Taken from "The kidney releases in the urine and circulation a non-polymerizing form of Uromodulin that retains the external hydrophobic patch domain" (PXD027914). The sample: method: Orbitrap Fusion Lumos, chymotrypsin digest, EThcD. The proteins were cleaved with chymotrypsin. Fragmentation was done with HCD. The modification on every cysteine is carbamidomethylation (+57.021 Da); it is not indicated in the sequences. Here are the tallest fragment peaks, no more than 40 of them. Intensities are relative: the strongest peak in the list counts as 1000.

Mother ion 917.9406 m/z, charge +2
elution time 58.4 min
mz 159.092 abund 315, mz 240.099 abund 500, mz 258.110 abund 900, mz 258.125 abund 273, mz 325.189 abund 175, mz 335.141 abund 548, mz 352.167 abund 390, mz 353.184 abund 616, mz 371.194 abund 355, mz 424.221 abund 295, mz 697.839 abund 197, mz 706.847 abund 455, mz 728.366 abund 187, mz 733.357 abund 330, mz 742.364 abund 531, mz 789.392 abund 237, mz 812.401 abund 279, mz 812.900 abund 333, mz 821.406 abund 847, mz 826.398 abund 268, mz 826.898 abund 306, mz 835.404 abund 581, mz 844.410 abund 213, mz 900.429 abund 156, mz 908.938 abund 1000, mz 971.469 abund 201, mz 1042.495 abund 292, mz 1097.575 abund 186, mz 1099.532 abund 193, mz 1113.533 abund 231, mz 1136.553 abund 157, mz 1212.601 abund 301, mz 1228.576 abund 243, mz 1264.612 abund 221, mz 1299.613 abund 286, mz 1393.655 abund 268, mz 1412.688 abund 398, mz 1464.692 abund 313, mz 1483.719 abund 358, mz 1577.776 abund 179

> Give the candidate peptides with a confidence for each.
EQLAEQNRKDAEAWF, 99%

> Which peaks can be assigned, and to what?
prec-H2O²⁺	908.938
b2	258.110
b3-H2O	353.184
b14²⁺	835.404
b13²⁺	742.364
b2-H2O	240.099
b12²⁺	706.847
b12	1412.688
y2	352.167
b13	1483.719
b3	371.194
b13-H2O²⁺	733.357
immonium W	159.092
y12	1464.692
b14-NH3²⁺	826.898
b10	1212.601
b4-H2O	424.221
internal-AW	258.125
b14-H2O²⁺	826.398
y11	1393.655
y13²⁺	789.392
y10	1264.612
y14-H2O²⁺	844.410
b12-H2O²⁺	697.839
b9	1097.575
y13	1577.776
y9	1136.553

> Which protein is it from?
Keratin, type I cytoskeletal 10 (KRT10, P13645), residues 326 to 340.